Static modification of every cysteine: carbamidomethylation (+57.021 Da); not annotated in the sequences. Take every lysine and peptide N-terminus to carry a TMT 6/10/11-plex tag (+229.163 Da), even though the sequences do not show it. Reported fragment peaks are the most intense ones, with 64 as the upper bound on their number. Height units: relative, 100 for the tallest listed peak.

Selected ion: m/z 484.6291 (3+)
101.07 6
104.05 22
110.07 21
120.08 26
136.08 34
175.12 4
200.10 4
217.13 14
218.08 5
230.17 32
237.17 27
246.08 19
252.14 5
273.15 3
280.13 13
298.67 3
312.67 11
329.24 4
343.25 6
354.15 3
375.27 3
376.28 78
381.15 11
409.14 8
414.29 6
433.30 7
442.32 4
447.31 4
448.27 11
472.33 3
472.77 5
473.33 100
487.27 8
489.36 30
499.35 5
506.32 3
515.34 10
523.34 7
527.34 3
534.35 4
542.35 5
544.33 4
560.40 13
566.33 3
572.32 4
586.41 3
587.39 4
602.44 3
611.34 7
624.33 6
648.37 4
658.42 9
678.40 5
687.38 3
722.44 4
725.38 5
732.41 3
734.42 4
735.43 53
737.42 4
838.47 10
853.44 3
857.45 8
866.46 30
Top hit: LATYGMLPK
How sure: high
Alternatives: n/a
Modified residues: only the fixed ones
Molecular formula: C62[13C]8H116N12[15N]2O16S
Monoisotopic mass: 1450.8624 Da
Error: +2.1 ppm
Share of listed intensity explained: 54%
Backbone bonds with an ion: 8 of 8
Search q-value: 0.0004
Taxon: Rattus norvegicus
Residues the ladder does not order: none
Peak identities: y1 = 376.28 | y2 = 473.33 | y2++ = 237.17 | y3 = 586.41 | b1 = 343.25 | b2 = 414.29 | b3 = 515.34 | b4 = 678.40 | b5 = 735.43 | b6 = 866.46 | a6 = 838.47 | imm(M) = 104.05 | imm(Y) = 136.08 | whole tag = 230.17

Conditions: organism=Rattus norvegicus. Proteolytic enzyme: trypsin. Precursors were fragmented using HCD; instrument: Q Exactive HF.